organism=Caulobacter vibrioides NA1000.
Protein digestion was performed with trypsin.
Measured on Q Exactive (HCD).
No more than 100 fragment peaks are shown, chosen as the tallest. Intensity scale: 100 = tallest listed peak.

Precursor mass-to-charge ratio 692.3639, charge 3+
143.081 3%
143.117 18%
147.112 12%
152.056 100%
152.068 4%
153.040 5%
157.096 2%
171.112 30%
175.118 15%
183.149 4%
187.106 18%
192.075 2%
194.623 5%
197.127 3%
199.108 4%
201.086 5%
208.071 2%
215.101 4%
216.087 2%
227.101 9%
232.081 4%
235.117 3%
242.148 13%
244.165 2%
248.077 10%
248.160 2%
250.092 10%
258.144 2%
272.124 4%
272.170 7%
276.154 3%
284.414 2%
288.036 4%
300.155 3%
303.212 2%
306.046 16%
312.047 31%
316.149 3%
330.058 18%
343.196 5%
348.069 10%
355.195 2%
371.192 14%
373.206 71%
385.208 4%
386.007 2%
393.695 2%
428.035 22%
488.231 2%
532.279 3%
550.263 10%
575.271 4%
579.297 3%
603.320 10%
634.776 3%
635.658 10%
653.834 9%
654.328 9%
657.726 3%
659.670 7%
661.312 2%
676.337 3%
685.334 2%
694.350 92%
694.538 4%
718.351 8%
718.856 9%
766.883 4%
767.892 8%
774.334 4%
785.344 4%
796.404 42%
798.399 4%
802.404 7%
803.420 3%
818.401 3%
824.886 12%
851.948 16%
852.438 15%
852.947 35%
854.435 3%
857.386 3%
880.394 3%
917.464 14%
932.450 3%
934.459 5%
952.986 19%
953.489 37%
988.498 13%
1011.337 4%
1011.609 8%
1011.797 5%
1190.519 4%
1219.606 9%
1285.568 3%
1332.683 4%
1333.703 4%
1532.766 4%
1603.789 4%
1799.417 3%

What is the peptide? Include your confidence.
VAAELGVEHRPVIESDPEK 99%

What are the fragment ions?
| m/z | ion |
|---|---|
| 373.206 | y3 |
| 796.404 | y14++ |
| 953.489 | y17++ iso1 |
| 852.947 | y15++ |
| 171.112 | b2 |
| 952.986 | y17++ |
| 187.106 | y3++ |
| 143.117 | a2 |
| 851.948 | b16++ |
| 917.464 | y16++ |
| 371.192 | b4 |
| 242.148 | b3 |
| 988.498 | y18++ |
| 147.112 | y1 |
| 635.658 | y17+++ |
| 653.834 | y11++ |
| 718.856 | y12++ iso1 |
| 718.351 | y12++ |
| 767.892 | y13++ |
| 343.196 | a4 |
| 575.271 | y5 |
| 385.208 | int(AAEL) |
| 272.124 | int(AAE) |
| 300.155 | int(ELG) |
| 276.154 | y2 |
| 488.231 | y4 |
| 258.144 | y2-H2O |
| 355.195 | y3-H2O |